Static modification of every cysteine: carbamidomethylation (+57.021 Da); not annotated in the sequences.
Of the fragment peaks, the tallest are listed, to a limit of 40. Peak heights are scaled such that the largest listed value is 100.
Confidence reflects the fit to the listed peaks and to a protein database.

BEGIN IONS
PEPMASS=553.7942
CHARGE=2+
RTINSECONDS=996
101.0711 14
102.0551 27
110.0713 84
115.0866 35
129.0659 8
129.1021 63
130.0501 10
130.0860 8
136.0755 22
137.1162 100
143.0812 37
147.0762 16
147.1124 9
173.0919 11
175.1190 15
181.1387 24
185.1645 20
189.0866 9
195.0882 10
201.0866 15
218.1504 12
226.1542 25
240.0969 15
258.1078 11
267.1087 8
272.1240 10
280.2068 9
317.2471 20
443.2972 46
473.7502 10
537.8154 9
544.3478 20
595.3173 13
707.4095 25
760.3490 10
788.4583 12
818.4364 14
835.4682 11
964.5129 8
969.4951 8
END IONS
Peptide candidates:
* AAEQYTPKAK, 99%
Molecular formula: C49H79N13O16 | Precursor mass error: -2.6 ppm | Matched intensity: 44% | Source protein: Fatty acid synthase (FASN, P49327)
What each peak is:
147.1124 → y1 +K
218.1504 → y2 +A
443.2972 → y4 +PK
544.3478 → y5 +T
707.4095 → y6 +Y
835.4682 → y7 +Q
964.5129 → y8 +E
143.0812 → b2 +AA
272.1240 → b3 +E
129.1021 → y1-H2O
130.0860 → y1-NH3
818.4364 → y7-NH3
473.7502 → y8-H2O²⁺
115.0866 → a2
101.0711 → imm(Q)
102.0551 → imm(E)
136.0755 → imm(Y)

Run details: Sample species: Homo sapiens. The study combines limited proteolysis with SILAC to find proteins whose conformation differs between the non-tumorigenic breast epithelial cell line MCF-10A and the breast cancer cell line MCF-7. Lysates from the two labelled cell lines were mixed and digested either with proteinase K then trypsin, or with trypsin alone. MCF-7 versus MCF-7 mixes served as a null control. The sample: material: cell lysate; method: SILAC, Q Exactive; silac pair: MCF-10A vs MCF-7. Protease used: trypsin. Peptides were fragmented with HCD.